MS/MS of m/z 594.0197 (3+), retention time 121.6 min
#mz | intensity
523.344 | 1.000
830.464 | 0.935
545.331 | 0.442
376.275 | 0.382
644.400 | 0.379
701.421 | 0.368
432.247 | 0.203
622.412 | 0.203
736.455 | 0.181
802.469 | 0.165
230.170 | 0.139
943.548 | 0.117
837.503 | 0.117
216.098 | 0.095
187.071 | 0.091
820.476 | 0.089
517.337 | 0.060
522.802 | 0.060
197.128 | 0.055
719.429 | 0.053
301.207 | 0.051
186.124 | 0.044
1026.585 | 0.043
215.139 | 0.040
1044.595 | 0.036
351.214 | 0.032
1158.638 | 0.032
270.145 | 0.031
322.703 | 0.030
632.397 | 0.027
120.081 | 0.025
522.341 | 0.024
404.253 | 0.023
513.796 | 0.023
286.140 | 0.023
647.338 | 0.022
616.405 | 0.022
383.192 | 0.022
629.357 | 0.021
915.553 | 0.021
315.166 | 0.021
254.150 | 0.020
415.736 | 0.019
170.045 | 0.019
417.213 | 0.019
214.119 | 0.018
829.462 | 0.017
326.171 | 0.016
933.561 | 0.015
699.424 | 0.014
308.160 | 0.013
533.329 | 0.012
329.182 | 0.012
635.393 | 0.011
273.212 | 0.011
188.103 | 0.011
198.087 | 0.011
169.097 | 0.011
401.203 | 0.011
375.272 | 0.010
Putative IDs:
1) (tmt)-AMIVGEITNVFK(tmt)	0.99
Elemental formula: C76[13C]8H140N16[15N]2O21S
Monoisotopic mass: 1779.0370 Da
Precursor error: +0.1 ppm
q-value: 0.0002
Source protein: Terminal uridylyltransferase Tailor (Tailor, Q9VI58)
Species: Drosophila melanogaster
Order not shown by the fragments: none
Peaks accounted for: 523.344 is y2; 830.464 is b6; 545.331 is b3; 376.275 is y1; 644.400 is b4; 701.421 is b5; 432.247 is b2; 622.412 is y3; 736.455 is y4; 802.469 is a6; 230.170 is cleaved tag; 943.548 is b7; 837.503 is y5; 216.098 is internal-TN; 187.071 is internal-GE; 820.476 is y5-17; 517.337 is a3; 197.128 is internal-IT-18; 719.429 is y4-17; 301.207 is b1; 186.124 is internal-NV-28; 1026.585 is b8-18; 215.139 is internal-IT; 1044.595 is b8; 1158.638 is b9; 120.081 is imm. F; 404.253 is a2; 286.140 is internal-VGE; 616.405 is a4; 915.553 is a7; 315.166 is internal-TNV; 214.119 is internal-NV; 933.561 is y6-17; 329.182 is internal-ITN; 273.212 is a1; 188.103 is internal-TN-28; 198.087 is internal-TN-18; 401.203 is internal-GEIT

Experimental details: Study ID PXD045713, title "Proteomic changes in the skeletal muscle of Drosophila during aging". Species: Drosophila melanogaster. Experimental condition: run type: fraction series; strain: w1118; material: thorax (skeletal muscle), male; mixed conditions: age 1 week and 8 weeks; fraction: 14. Protease for the digest: trypsin. Run on Orbitrap Fusion, fragmented with HCD.